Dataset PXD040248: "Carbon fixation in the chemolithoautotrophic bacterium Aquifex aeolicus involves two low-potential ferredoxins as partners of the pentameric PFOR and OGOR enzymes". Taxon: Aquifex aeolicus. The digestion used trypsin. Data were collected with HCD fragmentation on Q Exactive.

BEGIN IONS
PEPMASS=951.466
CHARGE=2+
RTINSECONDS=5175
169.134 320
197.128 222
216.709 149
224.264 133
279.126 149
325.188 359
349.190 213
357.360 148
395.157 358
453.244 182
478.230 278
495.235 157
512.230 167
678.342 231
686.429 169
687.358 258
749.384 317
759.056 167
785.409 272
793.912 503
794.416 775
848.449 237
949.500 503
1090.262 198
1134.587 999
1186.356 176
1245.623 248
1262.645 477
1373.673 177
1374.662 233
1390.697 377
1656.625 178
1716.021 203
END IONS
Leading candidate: EGEPVQQGQTVATVEAMK [very strong]
Calculated mass: 1900.9200 Da
Taxon: Aquifex aeolicus
Matched peaks: internal-PV-CO 169.134 | internal-PV 197.128 | internal-PVQ 325.188 | y3 349.190 | b4-H2O 395.157 | internal-PVQQ 453.244 | y4 478.230 | b5 512.230 | y6 678.342 | y7 749.384 | y15-NH3 2+ 785.409 | y15 2+ 793.912 | y15 2+ M+1 794.416 | y8 848.449 | y9 949.500 | y11 1134.587 | y12-NH3 1245.623 | y12 1262.645 | y13-NH3 1373.673 | y13 1390.697